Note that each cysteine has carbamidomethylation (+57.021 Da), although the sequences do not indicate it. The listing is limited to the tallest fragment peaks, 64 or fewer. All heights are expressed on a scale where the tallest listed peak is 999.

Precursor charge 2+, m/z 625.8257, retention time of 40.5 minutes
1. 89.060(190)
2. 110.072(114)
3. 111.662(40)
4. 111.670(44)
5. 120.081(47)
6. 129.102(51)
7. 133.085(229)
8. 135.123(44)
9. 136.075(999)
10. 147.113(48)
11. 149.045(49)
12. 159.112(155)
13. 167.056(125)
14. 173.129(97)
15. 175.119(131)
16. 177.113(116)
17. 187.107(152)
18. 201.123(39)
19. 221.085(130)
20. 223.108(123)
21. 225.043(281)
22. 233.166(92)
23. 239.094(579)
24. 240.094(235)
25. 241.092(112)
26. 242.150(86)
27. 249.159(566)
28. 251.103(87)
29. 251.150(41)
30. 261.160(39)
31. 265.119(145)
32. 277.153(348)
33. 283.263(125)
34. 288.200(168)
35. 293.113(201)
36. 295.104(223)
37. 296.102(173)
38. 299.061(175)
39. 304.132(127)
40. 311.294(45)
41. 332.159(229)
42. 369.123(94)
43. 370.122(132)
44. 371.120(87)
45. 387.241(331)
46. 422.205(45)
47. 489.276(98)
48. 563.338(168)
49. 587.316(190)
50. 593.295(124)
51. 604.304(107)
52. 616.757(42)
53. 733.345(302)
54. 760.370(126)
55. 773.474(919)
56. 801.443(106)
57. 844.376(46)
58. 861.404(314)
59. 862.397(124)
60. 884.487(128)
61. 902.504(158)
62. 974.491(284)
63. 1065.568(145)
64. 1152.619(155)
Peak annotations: 175.119 y1 +R; 288.200 y2 +L; 489.276 y4 +SN; 604.304 y5 +D; 733.345 y6 +E; 861.404 y7 +Q; 974.491 y8 +L; 277.153 b2 +LY; 844.376 y7-NH3; 422.205 y7-H2O^2; 249.159 a2; 136.075 imm. Y
Suggested sequence: LYLQEDSNLR
ID confidence: confident
PTMs: none
Molecular formula: C54H87N15O19
Calculated monoisotopic mass: 1249.6303 Da
Explained intensity: 30%
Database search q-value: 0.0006
Species: Mus musculus
Measured neutral mass: 1249.637 Da

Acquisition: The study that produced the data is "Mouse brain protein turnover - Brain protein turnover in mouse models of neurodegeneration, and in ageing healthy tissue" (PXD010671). Species: Mus musculus. Sample conditions: medium: heavy lysine (13C6-lysine) diet. enzyme=trypsin. Note that the data were acquired on Q Exactive with HCD fragmentation.